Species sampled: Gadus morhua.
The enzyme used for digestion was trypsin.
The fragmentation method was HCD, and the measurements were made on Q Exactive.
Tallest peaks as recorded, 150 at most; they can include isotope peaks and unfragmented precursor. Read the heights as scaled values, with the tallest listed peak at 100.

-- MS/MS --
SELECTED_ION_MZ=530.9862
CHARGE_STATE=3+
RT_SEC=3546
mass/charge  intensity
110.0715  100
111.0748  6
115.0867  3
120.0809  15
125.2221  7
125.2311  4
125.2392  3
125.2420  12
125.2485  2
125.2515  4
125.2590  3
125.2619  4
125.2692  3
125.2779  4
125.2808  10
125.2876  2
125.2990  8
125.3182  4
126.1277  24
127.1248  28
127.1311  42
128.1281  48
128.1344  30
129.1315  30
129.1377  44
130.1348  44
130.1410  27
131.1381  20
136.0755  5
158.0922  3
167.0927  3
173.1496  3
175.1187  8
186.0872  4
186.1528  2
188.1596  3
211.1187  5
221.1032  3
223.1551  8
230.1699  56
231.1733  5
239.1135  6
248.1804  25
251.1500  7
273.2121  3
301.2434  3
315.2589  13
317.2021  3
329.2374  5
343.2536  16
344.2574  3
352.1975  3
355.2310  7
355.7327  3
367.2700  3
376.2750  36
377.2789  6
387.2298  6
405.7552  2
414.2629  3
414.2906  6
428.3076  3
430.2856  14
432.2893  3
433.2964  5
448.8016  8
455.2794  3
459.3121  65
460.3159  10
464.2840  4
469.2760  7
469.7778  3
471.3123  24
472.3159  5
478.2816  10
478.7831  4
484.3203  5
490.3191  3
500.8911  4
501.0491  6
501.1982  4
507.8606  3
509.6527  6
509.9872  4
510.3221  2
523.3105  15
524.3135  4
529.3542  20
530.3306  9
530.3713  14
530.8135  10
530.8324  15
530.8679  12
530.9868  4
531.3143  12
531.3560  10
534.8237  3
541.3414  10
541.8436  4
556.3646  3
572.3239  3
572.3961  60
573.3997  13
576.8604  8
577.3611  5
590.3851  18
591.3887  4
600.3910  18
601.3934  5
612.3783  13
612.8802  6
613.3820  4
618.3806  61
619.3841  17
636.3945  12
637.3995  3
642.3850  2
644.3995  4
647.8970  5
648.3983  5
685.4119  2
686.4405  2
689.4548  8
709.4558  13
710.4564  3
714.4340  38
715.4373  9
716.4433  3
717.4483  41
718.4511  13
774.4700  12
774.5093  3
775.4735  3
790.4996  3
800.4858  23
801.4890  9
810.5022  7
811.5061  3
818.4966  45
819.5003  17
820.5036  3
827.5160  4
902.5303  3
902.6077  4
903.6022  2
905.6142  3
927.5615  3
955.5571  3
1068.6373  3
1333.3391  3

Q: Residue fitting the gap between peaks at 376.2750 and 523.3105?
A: Subtraction gives 147.0355, which matches the residue mass of methionine (M) with oxidation (147.0354).

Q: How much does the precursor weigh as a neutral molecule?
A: A neutral mass of 1589.937 Da follows from (m/z − 1.00728) × 3.

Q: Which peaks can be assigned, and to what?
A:
ion	m/z
y1	376.2750
y2	523.3105
y3	636.3945
y4^2+	387.2298
b1	343.2536
b2	414.2906
b3	471.3123
b4	618.3806
b5	717.4483
b6	818.4966
b7	955.5571
b7^2+	478.2816
b8	1068.6373
b8^2+	534.8237
y2-CH4SO	459.3121
y3-CH4SO	572.3961
y4-CH4SO	709.4558
y4-CH4SO^2+	355.2310
y5-CH4SO	810.5022
b6-H2O	800.4858
b7-H2O^2+	469.2760
a1	315.2589
a4	590.3851
a5	689.4548
a6	790.4996
a7	927.5615
parent-CH4SO^3+	509.6527
parent^3+	530.9868
internal-TH-CO	211.1187
internal-TH-H2O	221.1032
internal-HL-CO	223.1551
internal-TH	239.1135
internal-HL	251.1500
internal-THL	352.1975
imm(H)	110.0715
imm(F)	120.0809
cleaved tag	230.1699
reporter	126.1277
reporter	127.1248
reporter	127.1311
reporter	128.1281
reporter	128.1344
reporter	129.1315
reporter	129.1377
reporter	130.1348
reporter	130.1410
reporter	131.1381
imm(H) isotope	111.0748
cleaved tag isotope	231.1733
b1 isotope	344.2574
y4-CH4SO^2+ isotope	355.7327
y1 isotope	377.2789
y2-CH4SO isotope	460.3159
b7-H2O^2+ isotope	469.7778
b3 isotope	472.3159
b7^2+ isotope	478.7831
parent-CH4SO^3+ isotope	509.9872
parent-CH4SO^3+ 2nd isotope	510.3221
y2 isotope	524.3135
y3-CH4SO isotope	573.3997
a4 isotope	591.3887
b4 isotope	619.3841
y3 isotope	637.3995
y4-CH4SO isotope	710.4564
b5 isotope	718.4511
b6-H2O isotope	801.4890
y5-CH4SO isotope	811.5061
b6 isotope	819.5003
b6 2nd isotope	820.5036

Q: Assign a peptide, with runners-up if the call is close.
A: (tmt)-IAGFVTHLM(ox)K(tmt) - 99%

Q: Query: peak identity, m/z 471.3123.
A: That's b3 at m/z 471.3123, in other words the first 3 residues (IAG), charge 1+.

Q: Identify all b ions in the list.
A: b1, b2, b3, b4, b5, b6, b7 and b8.

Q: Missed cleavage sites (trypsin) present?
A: Missed sites: 0.

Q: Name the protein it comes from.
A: Small ribosomal subunit protein eS17 (A0A8C5F661), residues 37 to 46.